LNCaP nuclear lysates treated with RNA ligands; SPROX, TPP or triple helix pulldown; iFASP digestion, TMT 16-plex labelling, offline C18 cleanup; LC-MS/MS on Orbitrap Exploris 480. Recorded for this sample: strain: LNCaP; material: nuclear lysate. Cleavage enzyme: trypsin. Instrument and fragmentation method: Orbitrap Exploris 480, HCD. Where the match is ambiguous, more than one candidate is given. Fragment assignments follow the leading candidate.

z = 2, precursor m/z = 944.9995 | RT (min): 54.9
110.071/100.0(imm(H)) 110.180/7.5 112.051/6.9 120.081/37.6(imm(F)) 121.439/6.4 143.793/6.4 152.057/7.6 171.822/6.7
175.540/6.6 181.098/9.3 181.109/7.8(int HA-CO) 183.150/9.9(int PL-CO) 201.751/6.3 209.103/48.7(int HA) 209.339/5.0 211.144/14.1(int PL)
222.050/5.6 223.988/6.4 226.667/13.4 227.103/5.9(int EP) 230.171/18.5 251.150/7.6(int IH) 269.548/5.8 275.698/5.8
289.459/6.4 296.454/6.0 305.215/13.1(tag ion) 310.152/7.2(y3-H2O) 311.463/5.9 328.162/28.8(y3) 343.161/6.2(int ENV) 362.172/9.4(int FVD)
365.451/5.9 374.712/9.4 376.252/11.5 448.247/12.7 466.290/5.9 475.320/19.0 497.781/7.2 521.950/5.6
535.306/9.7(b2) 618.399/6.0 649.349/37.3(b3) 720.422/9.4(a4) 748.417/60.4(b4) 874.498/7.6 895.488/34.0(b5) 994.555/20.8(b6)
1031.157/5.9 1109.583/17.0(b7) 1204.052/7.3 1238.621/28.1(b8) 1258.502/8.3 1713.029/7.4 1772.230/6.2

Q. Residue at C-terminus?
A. That is threonine (T).

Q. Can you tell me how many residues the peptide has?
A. The peptide has 14 residues.

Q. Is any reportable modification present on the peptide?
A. Yes, this peptide has a TMTpro tag on the N-terminus.

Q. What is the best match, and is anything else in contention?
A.
1) [TMTpro]-TENVFVDEPLIHAT - high, 99%

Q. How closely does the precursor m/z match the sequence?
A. Calc. m/z 945.0024, error -3.1 ppm.

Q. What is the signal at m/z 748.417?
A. The ion at m/z 748.417 is b4, corresponding to the first 4 residues (TENV), charge 1+.

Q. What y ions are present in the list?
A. y3.